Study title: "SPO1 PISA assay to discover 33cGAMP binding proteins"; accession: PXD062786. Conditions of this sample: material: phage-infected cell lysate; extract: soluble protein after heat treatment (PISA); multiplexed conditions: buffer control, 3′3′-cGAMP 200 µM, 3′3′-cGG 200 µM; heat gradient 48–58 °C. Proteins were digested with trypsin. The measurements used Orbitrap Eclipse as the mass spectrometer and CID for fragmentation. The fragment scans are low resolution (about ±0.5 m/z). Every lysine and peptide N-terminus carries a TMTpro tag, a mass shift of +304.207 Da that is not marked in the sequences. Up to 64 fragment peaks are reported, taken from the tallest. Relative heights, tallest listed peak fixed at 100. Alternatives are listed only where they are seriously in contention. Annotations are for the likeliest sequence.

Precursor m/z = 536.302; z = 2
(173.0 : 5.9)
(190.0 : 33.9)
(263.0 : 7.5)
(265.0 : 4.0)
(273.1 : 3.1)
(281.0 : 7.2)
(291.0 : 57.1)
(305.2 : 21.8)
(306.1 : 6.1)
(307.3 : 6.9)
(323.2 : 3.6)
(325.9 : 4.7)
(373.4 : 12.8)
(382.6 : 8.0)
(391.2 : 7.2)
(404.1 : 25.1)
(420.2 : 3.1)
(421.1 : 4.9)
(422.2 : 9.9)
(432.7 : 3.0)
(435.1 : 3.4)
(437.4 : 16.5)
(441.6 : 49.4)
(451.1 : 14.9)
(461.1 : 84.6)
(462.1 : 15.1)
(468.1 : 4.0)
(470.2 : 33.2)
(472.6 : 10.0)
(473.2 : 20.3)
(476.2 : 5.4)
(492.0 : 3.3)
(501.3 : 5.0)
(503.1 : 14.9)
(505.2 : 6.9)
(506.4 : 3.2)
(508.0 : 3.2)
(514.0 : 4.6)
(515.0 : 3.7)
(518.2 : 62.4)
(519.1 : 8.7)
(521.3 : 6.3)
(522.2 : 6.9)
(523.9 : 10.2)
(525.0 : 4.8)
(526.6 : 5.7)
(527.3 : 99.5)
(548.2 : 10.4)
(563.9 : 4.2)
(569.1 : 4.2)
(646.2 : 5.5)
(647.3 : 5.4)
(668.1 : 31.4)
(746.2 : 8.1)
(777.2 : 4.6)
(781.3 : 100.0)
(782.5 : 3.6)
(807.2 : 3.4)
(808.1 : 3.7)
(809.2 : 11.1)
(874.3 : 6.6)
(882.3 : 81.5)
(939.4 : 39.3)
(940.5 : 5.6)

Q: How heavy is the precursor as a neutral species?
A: 1070.589 Da = 2 × (m/z − 1.00728).

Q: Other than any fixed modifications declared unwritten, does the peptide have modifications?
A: No reportable modification.

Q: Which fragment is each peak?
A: y2 (190.0); y3 (291.0); y4 (404.1); y5 (503.1); b1 (468.1); b2 (569.1); b3 (668.1); b4 (781.3); b5 (882.3); b6 (939.4); precursor-H2O^2 (527.3); b6 isotope (940.5)

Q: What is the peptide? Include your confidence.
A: YTVLTGN - 99%

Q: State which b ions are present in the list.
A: b1, b2, b3, b4, b5 and b6.

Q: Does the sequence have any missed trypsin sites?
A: Zero.

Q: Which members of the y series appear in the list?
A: y2, y3, y4 and y5.